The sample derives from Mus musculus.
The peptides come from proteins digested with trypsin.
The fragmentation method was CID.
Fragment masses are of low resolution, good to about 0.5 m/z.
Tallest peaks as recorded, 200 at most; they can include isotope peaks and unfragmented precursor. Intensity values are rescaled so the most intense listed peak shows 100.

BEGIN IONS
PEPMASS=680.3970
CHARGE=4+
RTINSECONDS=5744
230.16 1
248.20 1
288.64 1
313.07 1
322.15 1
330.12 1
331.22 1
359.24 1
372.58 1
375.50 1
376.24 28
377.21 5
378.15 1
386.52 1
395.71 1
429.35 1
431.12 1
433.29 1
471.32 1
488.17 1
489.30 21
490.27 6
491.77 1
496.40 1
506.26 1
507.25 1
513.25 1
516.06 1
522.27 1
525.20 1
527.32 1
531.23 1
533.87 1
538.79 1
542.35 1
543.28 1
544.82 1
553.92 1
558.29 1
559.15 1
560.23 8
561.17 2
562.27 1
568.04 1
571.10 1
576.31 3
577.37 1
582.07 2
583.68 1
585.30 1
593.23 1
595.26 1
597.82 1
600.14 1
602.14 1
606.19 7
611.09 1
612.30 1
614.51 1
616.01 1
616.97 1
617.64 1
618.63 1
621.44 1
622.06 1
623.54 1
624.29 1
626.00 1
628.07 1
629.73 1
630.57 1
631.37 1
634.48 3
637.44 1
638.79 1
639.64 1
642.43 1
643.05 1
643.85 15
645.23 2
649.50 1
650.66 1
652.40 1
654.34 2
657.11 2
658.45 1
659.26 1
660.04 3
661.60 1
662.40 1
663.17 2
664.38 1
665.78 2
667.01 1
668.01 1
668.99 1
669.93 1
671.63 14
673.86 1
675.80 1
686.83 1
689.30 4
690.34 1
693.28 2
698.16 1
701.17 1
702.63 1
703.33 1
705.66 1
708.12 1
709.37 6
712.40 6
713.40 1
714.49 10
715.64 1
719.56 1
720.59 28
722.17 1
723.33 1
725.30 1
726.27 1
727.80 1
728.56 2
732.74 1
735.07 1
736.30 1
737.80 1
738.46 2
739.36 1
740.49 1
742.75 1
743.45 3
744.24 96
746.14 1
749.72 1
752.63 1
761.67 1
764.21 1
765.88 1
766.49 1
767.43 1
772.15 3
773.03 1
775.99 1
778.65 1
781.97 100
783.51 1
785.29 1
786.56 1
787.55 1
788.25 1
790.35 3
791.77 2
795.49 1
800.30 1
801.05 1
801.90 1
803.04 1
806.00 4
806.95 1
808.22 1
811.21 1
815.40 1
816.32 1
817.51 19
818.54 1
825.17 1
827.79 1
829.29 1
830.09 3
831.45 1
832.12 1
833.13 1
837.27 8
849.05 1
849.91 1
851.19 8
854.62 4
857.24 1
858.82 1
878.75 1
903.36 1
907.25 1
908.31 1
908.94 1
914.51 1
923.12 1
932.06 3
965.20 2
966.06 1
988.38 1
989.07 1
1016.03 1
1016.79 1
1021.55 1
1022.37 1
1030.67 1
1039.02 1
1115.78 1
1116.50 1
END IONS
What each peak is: 376.24 y1; 489.30 y2; 560.23 y3; 689.30 y4; 790.35 y5; 965.20 b13^2; 643.85 b13^3; 720.59 b15^3; 781.97 b17^3; 714.49 b15-18^3; 744.24 b9^2 or b16^3; 377.21 y1 isotope; 490.27 y2 isotope; 561.17 y3 isotope; 690.34 y4 isotope
First choice: [+229.1629]-K[+229.1629]TAHSFEQVLTDITEAIK[+229.1629] (firm, 99%)
Mods: a TMT 6/10/11-plex tag on the N-terminus, a TMT 6/10/11-plex tag on K1 and a TMT 6/10/11-plex tag on K18 | Precursor error: +0.6 ppm | Share of listed intensity explained: 60% | Bonds covered: 5 of 17 | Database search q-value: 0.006 | Measured neutral mass: 2717.559 Da